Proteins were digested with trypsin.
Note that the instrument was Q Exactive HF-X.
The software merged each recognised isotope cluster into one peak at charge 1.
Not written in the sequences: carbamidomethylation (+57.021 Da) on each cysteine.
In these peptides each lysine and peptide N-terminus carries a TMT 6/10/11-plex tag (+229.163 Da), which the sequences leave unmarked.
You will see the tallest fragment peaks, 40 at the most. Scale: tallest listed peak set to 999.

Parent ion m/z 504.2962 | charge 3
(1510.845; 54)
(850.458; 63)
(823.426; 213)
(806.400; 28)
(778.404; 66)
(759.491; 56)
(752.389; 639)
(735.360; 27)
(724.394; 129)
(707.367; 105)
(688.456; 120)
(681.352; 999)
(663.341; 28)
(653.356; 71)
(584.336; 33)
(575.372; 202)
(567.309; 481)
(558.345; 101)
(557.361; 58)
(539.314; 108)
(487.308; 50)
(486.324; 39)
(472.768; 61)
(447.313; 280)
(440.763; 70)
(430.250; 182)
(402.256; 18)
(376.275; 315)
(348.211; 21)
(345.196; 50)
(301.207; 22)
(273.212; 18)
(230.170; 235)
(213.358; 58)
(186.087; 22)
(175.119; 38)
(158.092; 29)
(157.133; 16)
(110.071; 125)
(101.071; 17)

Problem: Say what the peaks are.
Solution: y1+ +K = 376.275, y2+ +A = 447.313, y3+ +Q = 575.372, y4+ +L = 688.456, y5+ +A = 759.491, b1+ +A = 301.207, b2+ +E = 430.250, b3+ +H = 567.309, b4+ +N = 681.352, b5+ +A = 752.389, b6+ +A = 823.426, y3-H2O+ = 557.361, y3-NH3+ = 558.345, b4-H2O+ = 663.341, b5-NH3+ = 735.360, b6-NH3+ = 806.400, a1+ = 273.212, a2+ = 402.256, a3+ = 539.314, a4+ = 653.356, a5+ = 724.394, int NA-CO = 158.092, int NA = 186.087, imm. Q = 101.071, imm. H = 110.071, whole tag = 230.170

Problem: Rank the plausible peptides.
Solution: {"AEHNAALQAK": "near certain, 99%"}

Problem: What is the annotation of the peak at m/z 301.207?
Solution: The peak at m/z 301.207 is assigned to b1+, which represents the first residue (A), charge 1+.